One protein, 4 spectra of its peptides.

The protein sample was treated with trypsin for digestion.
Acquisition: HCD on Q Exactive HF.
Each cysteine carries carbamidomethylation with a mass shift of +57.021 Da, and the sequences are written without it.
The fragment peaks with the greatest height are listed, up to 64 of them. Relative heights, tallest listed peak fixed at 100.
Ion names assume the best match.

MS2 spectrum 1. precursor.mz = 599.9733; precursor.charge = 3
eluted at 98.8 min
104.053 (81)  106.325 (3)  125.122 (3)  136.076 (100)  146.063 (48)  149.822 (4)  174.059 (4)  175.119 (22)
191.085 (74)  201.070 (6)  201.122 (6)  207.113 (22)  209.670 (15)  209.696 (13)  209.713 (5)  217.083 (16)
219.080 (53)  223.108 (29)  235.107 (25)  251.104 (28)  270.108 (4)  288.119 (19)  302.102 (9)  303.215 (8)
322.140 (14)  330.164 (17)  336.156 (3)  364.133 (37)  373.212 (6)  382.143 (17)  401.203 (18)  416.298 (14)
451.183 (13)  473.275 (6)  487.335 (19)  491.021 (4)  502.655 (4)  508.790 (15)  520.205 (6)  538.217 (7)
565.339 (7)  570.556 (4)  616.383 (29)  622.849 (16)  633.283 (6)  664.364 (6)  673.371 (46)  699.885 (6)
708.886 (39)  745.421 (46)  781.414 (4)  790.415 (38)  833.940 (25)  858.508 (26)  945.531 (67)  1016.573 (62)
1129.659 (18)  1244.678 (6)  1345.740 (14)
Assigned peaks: imm(M) = 104.05; imm(Y) = 136.08; y1 = 175.12; a2 = 191.09; b2-H2O = 201.07; internal-SL = 201.12; internal-YA-CO = 207.11; internal-TD = 217.08; b2 = 219.08; internal-SY-CO = 223.11; internal-YA = 235.11; internal-SY = 251.10; internal-ATD-H2O = 270.11; internal-ATD = 288.12; y2 = 303.22; internal-SYA = 322.14; internal-TDL = 330.16; internal-YAT = 336.16; b3-H2O = 364.13; y6++ = 373.21; b3 = 382.14; internal-ATDL = 401.20; y3 = 416.30; internal-YATD = 451.18; y8++ = 473.28; y4 = 487.34; y9++ = 508.79; y10++ = 565.34; y5 = 616.38; y11++ = 622.85; y12-H2O++ = 664.36; y12++ = 673.37; y13-H2O++ = 699.89; y13++ = 708.89; y6 = 745.42; y14-H2O++ = 781.41; y14++ = 790.42; y15++ = 833.94; y7 = 858.51; y8 = 945.53; y9 = 1016.57; y10 = 1129.66; y11 = 1244.68; y12 = 1345.74
Ranked matches:
1. MSYATDLASLEEAIKR | 99%

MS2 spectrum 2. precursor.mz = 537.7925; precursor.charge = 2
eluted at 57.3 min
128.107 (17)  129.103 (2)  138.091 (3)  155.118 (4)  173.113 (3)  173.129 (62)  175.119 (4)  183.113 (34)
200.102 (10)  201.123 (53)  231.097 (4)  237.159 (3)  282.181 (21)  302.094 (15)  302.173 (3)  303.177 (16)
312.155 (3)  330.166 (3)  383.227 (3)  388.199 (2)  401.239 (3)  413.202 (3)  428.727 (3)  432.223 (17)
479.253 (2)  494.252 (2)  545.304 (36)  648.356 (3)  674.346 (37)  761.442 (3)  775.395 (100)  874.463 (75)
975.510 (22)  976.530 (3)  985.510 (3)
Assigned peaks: a2 = 173.13; y1 = 175.12; b2-H2O = 183.11; b2 = 201.12; internal-TE = 231.10; b3-H2O = 282.18; internal-TVT = 302.17; y3 = 303.18; internal-VTE-H2O = 312.16; internal-VTE = 330.17; b4-H2O = 383.23; y7++ = 388.20; b4 = 401.24; y8-H2O++ = 428.73; y4 = 432.22; y9-H2O++ = 479.25; y5 = 545.30; y6 = 674.35; y7 = 775.40; y8 = 874.46; y9 = 975.51
Ranked matches:
1. VTVTELEGAR | 99%

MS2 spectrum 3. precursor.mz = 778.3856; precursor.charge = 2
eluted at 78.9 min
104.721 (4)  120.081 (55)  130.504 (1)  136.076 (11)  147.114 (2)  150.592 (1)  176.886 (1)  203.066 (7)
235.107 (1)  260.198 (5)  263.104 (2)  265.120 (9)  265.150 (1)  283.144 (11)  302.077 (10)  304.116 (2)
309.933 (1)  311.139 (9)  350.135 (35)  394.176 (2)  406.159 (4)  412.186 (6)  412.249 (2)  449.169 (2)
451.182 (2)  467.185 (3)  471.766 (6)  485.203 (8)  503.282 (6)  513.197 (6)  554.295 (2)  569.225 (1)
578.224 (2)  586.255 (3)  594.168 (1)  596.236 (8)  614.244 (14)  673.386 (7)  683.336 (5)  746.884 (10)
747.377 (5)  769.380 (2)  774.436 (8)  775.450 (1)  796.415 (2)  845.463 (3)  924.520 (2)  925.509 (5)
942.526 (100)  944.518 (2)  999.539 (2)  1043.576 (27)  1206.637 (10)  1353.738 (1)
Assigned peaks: imm(F) = 120.08; imm(Y) = 136.08; y1 = 147.11; b2 = 203.07; internal-DF-CO = 235.11; y2 = 260.20; internal-DF = 263.10; internal-YT = 265.12; internal-FY-CO = 283.14; internal-FY = 311.14; b3 = 350.14; internal-FYT-H2O = 394.18; internal-FYT = 412.19; y9++ = 471.77; a4 = 485.20; y4 = 503.28; b4 = 513.20; internal-PATGIN = 554.30; b5-H2O = 596.24; b5 = 614.24; y6 = 673.39; prec-H2O++ = 769.38; y7 = 774.44; y8 = 845.46; y9-H2O = 924.52; y9-NH3 = 925.51; y9 = 942.53; y10 = 1043.58; y11 = 1206.64
Ranked matches:
1. SDFYTPATGINELK | 99%

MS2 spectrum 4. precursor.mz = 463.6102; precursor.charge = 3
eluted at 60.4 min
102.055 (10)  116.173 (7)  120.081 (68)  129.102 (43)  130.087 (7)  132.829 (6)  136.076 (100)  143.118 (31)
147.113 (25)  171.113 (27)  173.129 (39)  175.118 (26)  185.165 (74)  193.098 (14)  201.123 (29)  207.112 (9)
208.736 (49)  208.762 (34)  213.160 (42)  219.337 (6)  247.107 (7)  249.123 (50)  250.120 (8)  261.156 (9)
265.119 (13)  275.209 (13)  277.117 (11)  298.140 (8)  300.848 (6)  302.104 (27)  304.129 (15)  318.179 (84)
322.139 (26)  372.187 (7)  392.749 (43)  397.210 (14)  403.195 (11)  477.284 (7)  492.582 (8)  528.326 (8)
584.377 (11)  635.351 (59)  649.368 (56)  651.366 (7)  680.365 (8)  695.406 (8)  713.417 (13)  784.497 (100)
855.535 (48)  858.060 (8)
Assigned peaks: imm(E) = 102.06; y1-H2O = 129.10; y1-NH3 = 130.09; imm(Y) = 136.08; a2 = 143.12; y1 = 147.11; b2 = 171.11; y2 = 275.21; internal-PAE = 298.14; internal-GYT-H2O = 304.13; internal-GYT = 322.14; y7++ = 392.75; internal-PAEV = 397.21; y10++ = 528.33; y7 = 784.50; y8 = 855.54
Ranked matches:
1. IGYTVAPAEVIKK | 99%

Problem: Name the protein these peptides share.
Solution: Aminotransferase (BSQ49_04805, A0A3Q8C990, Liquorilactobacillus hordei).

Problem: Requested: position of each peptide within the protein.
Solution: SDFYTPATGINELK (61-74), VTVTELEGAR (150-159), IGYTVAPAEVIKK (245-257), MSYATDLASLEEAIKR (369-384).

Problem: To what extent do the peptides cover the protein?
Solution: 13% of the sequence (53 out of 393 residues).